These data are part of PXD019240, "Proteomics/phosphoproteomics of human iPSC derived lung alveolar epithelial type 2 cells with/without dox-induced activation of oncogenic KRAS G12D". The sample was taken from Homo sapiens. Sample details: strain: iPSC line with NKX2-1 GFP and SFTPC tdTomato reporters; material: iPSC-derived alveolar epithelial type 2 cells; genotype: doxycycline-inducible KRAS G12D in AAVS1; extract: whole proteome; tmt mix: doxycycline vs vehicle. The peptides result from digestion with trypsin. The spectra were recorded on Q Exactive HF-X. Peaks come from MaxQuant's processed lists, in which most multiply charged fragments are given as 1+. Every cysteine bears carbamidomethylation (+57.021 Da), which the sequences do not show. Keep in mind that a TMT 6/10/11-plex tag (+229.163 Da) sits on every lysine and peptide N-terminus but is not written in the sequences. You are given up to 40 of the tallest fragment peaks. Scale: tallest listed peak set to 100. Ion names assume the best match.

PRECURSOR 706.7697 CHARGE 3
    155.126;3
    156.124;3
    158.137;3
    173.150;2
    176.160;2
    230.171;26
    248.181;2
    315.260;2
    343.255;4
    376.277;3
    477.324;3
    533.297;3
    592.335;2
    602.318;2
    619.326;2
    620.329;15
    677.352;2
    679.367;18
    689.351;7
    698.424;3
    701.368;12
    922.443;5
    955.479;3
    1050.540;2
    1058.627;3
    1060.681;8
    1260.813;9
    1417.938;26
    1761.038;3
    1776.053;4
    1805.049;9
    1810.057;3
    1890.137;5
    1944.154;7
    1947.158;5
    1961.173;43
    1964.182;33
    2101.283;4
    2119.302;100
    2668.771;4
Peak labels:
  230.171 intact tag
  315.260 a1
  343.255 b1
  376.277 y1
  477.324 y2
  701.368 b4
  1058.627 b5
  1060.681 y5
  1417.938 y6
  1776.053 y9
Candidates, best first:
1. LNEDKPKETK (confidence 99%)
Chemical formula: C83[13C]16H168N18[15N]4O27; Calculated mass: 2117.2867 Da; Explained intensity: 23%; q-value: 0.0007; From protein: Peptidyl-prolyl cis-trans isomerase FKBP3 (FKBP3, Q00688); Observed mass: 2117.287 Da